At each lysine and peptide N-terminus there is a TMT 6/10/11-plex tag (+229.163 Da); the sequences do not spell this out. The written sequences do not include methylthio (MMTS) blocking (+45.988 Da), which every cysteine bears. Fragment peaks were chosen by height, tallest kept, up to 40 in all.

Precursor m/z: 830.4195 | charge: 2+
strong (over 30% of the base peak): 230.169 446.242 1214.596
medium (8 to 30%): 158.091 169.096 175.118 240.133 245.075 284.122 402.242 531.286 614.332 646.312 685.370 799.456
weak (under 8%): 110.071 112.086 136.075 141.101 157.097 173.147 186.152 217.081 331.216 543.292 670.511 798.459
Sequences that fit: {"TDPAALTDDEINR": 0.99}
Modifications: only the fixed ones
Monoisotopic mass: 1658.8314 Da
Precursor error: -4.2 ppm
Matched intensity: 89%
Bond coverage: 10 of 12
Measured neutral mass: 1658.824 Da
Stretches of unproven order: T7-D8, I11-N12
Interpreted peaks: y(1) +R = 175.118; y(3) +IN = 402.242; y(4) +E = 531.286; y(5) +D = 646.312; y(11) = 1214.596; b(1) +T = 331.216; b(2) +D = 446.242; b(3) +P = 543.292; b(4) +A = 614.332; b(5) +A = 685.370; b(6) +L = 798.459; y(1)-NH3 = 158.091; int PA-CO = 141.101; int PA = 169.096; int TD = 217.081; int PAA = 240.133; int DE = 245.075; int DPA = 284.122; imm. R-NH3 = 112.086; tag ion = 230.169

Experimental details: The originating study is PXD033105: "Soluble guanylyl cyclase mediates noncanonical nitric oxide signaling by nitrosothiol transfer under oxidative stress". The study's record names Mus musculus and Rattus norvegicus. Digestion was done with trypsin. MS instrument: Q Exactive HF.